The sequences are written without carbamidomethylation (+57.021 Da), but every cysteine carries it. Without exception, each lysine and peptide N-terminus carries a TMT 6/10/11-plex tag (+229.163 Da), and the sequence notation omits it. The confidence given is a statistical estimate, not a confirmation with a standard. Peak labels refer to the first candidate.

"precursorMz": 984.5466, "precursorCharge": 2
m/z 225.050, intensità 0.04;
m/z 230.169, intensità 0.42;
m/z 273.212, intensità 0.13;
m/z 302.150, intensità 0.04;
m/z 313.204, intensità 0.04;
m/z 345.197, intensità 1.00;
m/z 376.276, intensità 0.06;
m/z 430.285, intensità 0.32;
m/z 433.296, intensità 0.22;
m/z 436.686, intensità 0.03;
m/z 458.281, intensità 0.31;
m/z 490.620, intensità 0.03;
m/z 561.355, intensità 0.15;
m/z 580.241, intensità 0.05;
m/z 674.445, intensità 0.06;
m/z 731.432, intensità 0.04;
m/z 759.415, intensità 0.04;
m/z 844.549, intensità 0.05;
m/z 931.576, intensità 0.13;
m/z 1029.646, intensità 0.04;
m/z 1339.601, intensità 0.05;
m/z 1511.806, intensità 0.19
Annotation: 230.169 intact tag; 302.150 PGF internal; 345.197 b1; 376.276 y1; 430.285 a2; 433.296 y2; 458.281 b2; 561.355 y3; 580.241 PGFYD internal; 674.445 y4; 844.549 y6; 931.576 y7
Assignment: DIPGFYDSGLLQGK
How sure: 99%
Modified residues: only the fixed ones
Molecular formula: C85[13C]8H144N18[15N]2O26
Calculated monoisotopic mass: 1967.0770 Da
Precursor mass error: +0.9 ppm
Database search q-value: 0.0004
Taxon: Homo sapiens
Specificity: one end was not made by the enzyme

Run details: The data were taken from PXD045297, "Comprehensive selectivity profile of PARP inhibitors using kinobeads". The sample comes from Homo sapiens. Recorded for this sample: material: lysate mix of HEK293, K-562, HepG2 cells and placenta; method: kinobeads pull-down, TMT labelled. Peptides were generated by digestion with trypsin.